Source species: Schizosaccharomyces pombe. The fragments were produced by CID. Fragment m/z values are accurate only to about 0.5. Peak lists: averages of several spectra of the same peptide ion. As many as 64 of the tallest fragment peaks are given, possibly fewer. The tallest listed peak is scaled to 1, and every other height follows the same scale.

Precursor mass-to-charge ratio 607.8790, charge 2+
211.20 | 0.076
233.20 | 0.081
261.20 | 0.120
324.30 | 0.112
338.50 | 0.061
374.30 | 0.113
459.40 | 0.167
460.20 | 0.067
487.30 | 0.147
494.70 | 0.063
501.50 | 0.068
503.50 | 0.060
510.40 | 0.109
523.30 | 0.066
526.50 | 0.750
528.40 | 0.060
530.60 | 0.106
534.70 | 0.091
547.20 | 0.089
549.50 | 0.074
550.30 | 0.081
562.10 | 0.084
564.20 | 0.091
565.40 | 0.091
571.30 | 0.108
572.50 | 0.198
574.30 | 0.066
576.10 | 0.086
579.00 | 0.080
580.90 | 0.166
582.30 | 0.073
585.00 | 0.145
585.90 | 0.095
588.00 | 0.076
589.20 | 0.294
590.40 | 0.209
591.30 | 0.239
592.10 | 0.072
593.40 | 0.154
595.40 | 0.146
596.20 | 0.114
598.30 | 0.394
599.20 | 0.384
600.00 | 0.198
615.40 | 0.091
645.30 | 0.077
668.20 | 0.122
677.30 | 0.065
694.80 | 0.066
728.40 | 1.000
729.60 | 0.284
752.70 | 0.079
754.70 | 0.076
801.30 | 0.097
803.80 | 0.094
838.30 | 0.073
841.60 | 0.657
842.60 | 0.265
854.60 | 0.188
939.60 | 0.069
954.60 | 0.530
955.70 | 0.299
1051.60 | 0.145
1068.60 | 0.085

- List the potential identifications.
  YPLLLNQLLK
Chance of being right: 0.99

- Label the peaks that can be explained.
  233.20: a2
261.20: b2
374.30: b3
459.40: a4
487.30: b4
501.50: y4
526.50: y9++
582.30: b5-H2O
615.40: y5
728.40: y6
729.60: y6 M+1
841.60: y7
954.60: y8
1051.60: y9 or b9-NH3
1068.60: b9

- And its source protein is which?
  Rho guanine nucleotide exchange factor scd1 (scd1, P40995), residues 364 to 373.

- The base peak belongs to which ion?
  The ion y6 accounts for m/z 728.40: the last 6 residues (LNQLLK), charge 1+.